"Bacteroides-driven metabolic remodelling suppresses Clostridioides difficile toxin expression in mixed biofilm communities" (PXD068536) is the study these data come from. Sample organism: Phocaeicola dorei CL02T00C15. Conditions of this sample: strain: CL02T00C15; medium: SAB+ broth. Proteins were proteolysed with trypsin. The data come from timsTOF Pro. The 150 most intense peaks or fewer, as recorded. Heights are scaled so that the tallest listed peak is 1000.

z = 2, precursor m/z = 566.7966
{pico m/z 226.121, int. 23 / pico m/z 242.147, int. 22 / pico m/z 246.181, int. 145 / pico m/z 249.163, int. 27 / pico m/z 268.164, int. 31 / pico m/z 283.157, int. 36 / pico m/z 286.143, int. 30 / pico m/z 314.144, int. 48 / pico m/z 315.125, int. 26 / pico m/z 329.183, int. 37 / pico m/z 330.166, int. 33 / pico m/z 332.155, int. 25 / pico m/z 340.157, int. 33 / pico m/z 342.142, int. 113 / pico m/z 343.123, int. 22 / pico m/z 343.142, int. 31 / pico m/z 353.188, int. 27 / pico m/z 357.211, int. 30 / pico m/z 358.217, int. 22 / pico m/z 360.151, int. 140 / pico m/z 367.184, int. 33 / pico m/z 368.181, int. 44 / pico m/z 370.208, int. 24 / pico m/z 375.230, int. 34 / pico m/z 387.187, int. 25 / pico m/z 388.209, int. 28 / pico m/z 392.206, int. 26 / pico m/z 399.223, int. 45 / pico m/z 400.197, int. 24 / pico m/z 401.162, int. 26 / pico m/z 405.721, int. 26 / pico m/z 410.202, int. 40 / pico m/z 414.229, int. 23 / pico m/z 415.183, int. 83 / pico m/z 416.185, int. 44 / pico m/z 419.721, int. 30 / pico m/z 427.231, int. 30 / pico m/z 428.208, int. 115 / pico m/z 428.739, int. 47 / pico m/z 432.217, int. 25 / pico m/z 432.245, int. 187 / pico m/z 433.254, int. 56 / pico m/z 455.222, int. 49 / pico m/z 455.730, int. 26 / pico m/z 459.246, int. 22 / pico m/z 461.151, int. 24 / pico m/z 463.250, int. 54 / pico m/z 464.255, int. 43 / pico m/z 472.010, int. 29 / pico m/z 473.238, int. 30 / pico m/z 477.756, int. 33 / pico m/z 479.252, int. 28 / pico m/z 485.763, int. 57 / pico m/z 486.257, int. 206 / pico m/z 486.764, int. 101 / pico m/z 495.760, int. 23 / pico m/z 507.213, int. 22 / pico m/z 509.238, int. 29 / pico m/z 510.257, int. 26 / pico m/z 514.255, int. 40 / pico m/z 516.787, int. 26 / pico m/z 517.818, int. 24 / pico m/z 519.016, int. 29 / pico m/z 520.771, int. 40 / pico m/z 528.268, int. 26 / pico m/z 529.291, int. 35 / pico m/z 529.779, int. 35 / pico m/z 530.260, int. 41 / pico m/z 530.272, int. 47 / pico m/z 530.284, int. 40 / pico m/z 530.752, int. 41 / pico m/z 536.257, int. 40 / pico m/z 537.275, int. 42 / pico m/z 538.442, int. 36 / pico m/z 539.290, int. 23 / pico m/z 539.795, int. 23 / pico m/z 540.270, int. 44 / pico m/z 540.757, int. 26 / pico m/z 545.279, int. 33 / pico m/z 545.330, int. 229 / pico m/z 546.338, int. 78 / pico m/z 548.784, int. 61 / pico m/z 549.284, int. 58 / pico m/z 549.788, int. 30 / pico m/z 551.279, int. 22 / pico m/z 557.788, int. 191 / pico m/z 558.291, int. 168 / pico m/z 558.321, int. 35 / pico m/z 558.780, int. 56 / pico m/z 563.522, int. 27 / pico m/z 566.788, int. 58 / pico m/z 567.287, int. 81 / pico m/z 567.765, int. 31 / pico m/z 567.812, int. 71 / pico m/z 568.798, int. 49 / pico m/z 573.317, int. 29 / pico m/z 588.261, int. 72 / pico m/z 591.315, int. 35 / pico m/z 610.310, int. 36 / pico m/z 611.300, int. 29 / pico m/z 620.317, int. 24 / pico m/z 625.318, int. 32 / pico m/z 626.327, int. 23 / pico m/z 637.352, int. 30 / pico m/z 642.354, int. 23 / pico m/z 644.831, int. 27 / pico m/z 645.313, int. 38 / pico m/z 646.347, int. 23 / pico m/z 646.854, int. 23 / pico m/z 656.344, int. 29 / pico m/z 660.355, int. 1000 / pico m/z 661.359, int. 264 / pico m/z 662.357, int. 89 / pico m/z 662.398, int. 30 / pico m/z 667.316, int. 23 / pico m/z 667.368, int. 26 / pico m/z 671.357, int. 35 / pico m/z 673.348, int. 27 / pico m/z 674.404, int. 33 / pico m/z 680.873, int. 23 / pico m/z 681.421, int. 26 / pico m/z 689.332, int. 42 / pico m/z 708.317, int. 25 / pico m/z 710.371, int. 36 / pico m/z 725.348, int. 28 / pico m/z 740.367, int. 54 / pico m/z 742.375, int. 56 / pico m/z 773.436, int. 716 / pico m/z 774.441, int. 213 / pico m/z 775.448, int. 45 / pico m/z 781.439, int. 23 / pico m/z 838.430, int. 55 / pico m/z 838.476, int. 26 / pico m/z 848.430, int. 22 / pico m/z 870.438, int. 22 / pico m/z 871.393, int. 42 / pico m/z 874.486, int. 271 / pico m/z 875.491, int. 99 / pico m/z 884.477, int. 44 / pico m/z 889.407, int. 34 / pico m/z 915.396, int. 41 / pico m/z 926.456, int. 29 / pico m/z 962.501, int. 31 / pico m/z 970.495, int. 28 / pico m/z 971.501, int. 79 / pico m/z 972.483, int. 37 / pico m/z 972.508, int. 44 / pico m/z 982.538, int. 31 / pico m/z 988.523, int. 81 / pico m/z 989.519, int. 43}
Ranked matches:
  GSNTIDLGEVK 99%
PTMs: none
Elemental formula: C47H81N13O19
Bond coverage: 7 of 10
Fragment annotation:
  660.355 y6
  773.436 y7
  874.486 y8
  661.359 y6 M+1
  545.330 y5
  774.441 y7 M+1
  486.257 y9-NH3++
  557.788 precursor-H2O++
  432.245 y4
  558.291 precursor-H2O++ M+1
  246.181 y2
  360.151 b4
  342.142 b4-H2O
  875.491 y8 M+1
  662.357 y6 M+2
  415.183 int. DLGE
  988.523 y9
  971.501 y9-NH3
  546.338 y5 M+1
  588.261 b6
  485.763 y9-H2O++
  455.222 b5-H2O
  428.739 y8-H2O++
  775.448 y7 M+2
  399.223 int. IDLG
  972.508 y9-NH3 M+1
  416.185 int. DLGE M+1
  989.519 y9 M+1
  329.183 int. NTI
  330.166 int. TID
  343.142 b4-H2O M+1
  357.211 y3-H2O
  473.238 b5
  332.155 a4
  343.123 b4-NH3